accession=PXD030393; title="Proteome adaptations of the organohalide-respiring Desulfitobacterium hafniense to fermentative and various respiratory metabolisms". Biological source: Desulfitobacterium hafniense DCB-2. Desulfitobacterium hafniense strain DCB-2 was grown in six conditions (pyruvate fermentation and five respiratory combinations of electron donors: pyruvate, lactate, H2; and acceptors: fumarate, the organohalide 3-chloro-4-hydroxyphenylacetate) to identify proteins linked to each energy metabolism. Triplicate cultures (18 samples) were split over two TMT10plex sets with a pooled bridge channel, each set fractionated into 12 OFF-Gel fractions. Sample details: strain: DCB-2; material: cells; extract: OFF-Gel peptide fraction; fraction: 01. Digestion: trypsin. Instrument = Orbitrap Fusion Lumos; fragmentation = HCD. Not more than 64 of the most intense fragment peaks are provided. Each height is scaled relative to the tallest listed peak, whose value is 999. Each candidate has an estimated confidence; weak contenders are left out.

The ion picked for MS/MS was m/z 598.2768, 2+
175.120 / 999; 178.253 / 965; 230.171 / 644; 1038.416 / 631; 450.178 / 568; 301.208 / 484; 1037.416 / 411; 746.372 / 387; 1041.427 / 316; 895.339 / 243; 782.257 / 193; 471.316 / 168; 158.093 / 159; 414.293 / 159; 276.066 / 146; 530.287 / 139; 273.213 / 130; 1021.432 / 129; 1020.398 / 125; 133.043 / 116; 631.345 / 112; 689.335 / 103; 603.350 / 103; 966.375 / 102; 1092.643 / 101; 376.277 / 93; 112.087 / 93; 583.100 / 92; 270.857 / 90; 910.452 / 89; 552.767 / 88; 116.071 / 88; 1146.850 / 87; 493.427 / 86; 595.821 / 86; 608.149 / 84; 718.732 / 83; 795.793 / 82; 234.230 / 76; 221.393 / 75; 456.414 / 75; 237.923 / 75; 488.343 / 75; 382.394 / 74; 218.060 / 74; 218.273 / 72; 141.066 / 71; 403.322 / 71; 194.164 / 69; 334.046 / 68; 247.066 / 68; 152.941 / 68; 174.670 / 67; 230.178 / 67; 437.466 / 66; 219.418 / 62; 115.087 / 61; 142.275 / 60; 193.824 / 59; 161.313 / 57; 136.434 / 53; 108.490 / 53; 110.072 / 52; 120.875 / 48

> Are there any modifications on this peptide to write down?
Yes, a TMT 6/10/11-plex tag on the N-terminus, carbamidomethylation on C4 and carbamidomethylation on C6.

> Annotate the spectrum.
| m/z | ion |
|---|---|
| 112.087 | R-NH3 immonium |
| 133.043 | C(cam) immonium |
| 158.093 | y1-NH3 |
| 175.120 | y1 |
| 230.171 | whole tag |
| 273.213 | a1 |
| 301.208 | b1 |
| 414.293 | b2 |
| 450.178 | y3 |
| 471.316 | b3 |
| 603.350 | a4 |
| 631.345 | b4 |
| 746.372 | b5 |
| 782.257 | y6 |
| 895.339 | y7 |
| 1021.432 | b7 |

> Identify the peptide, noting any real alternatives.
#1 [TMT6plex]-ALGC[Carbamidomethyl]DC[Carbamidomethyl]DR (prob. 99%)

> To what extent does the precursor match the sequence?
Theory gives m/z 598.2735; the error is then +5.5 ppm.